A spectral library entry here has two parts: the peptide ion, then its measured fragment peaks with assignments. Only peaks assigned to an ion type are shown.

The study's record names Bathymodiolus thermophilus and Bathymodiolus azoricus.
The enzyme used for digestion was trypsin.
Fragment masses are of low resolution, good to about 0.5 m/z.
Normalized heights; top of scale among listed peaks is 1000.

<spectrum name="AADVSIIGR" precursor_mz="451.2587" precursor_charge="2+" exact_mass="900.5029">
<mz>143.1 215.3 232.2 258.2 327.4 329.3 345.4 357.3 358.3 426.2 442.2 444.4 458.4 459.4 545.4 546.4 557.3 558.3 644.5 645.6 652.5 670.4 671.5 759.6 760.5</mz>
<i>51 45 230 164 26 251 410 442 60 83 255 146 264 93 1000 279 207 46 149 49 63 189 50 400 154</i>
<assignment>"b2" "y2-NH3" "y2" "b3" "y3-H2O" "a4" "y3" "b4" "b4 13C" "b5-H2O" "prec-H2O 2+" "b5" "y4" "y4 13C" "y5" "y5 13C" "b6" "b6 13C" "y6" "y6 13C" "b7-H2O" "b7" "b7 13C" "y7" "y7 13C"</assignment>
</spectrum>
Match confidence: 99%

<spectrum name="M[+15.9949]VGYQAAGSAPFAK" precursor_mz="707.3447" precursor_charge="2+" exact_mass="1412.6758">
<mz>219.1 247.1 304.3 462.4 463.4 467.3 533.3 534.3 595.4 620.4 666.3 677.4 678.5 698.3 737.5 738.5 748.5 749.5 794.4 819.5 820.5 881.3 934.4 935.6 947.5 948.5 952.5 953.5 1110.6 1111.7 1167.6 1168.6 1267.6</mz>
<i>109 187 151 857 137 237 314 84 259 268 305 1000 270 589 211 116 901 247 85 859 476 133 239 147 583 290 421 146 213 95 890 424 99</i>
<assignment>"a2" "b2" "b3" "y4" "y4 13C" "b4" "y5" "y5 13C" "b5" "y6" "b6" "y7" "y7 13C" "prec-H2O 2+" "b7" "b7 13C" "y8" "y8 13C" "b8" "y9" "y9 13C" "b9" "b10-H2O" "b10-H2O 13C" "y10" "y10 13C" "b10" "b10 13C" "y11" "y11 13C" "y12" "y12 13C" "b13"</assignment>
</spectrum>
Match confidence: 99%